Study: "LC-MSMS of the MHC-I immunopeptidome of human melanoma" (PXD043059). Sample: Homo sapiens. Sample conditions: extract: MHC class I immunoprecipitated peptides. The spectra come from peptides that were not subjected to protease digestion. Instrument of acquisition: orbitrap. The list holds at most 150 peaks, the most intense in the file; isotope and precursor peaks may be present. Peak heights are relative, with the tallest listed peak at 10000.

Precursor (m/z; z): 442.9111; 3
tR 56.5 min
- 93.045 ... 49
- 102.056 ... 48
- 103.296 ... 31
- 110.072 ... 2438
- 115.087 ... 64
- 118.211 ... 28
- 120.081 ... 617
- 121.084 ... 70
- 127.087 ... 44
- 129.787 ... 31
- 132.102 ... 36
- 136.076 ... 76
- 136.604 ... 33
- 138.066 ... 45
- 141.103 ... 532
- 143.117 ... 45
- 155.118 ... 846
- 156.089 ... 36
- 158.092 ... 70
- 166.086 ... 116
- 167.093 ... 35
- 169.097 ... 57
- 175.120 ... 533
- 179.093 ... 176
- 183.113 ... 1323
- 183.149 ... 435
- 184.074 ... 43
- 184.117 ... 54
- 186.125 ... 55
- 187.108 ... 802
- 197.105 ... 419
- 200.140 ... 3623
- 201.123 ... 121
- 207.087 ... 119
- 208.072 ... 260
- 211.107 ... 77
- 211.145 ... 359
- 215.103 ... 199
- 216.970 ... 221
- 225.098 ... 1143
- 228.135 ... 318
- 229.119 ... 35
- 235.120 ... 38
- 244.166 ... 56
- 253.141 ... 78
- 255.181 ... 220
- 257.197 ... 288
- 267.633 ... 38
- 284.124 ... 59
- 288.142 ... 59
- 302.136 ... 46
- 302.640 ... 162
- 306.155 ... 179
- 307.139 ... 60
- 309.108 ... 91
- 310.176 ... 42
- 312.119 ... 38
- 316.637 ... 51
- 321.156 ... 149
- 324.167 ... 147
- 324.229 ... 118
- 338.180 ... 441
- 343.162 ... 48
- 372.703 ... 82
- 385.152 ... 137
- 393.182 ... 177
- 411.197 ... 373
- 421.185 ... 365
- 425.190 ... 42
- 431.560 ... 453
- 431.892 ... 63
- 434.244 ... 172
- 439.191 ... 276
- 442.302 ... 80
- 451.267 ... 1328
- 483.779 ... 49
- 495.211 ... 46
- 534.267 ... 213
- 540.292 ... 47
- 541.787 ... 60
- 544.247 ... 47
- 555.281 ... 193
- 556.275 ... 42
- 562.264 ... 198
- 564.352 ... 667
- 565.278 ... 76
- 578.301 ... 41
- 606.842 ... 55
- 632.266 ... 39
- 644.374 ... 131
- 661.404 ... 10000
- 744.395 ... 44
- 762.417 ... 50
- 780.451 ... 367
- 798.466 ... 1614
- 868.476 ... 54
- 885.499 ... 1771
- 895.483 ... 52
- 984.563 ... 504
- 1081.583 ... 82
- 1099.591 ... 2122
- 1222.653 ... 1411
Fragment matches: 175.120 -> y1, 338.180 -> y2, 451.267 -> y3, 564.352 -> y4, 661.404 -> y5, 798.466 -> y6, 885.499 -> y7, 984.563 -> y8, 1099.591 -> y9, 606.842 -> y10++, 228.135 -> b2, 343.162 -> b3, 158.092 -> y1-NH3, 321.156 -> y2-NH3, 434.244 -> y3-NH3, 644.374 -> y5-NH3, 868.476 -> y7-NH3, 483.779 -> y8-H2O++, 1081.583 -> y9-H2O, 541.787 -> y9-NH3++, 211.107 -> b2-NH3, 200.140 -> a2, 169.097 -> int(VS-H2O), 183.149 -> int(PI-CO), 187.108 -> int(VS), 197.105 -> int(SH-CO), 201.123 -> int(ID-CO), 207.087 -> int(SH-H2O), 211.145 -> int(PI), 215.103 -> int(DV), 225.098 -> int(SH), 229.119 -> int(ID), 235.120 -> int(HP), 284.124 -> int(DVS-H2O), 302.136 -> int(DVS), 306.155 -> int(VSH-H2O), 324.167 -> int(VSH), 324.229 -> int(PII), 439.191 -> int(DVSH), 110.072 -> Imm-H, 136.076 -> Imm-Y
Peptide matches:
* NIDVSHPIIYR (0.99)
Precursor mass error: +1.7 ppm
Share of listed intensity explained: 74%
Cleavages seen: 10 of 10
Organism: Homo sapiens
Precursor neutral mass: 1325.711 Da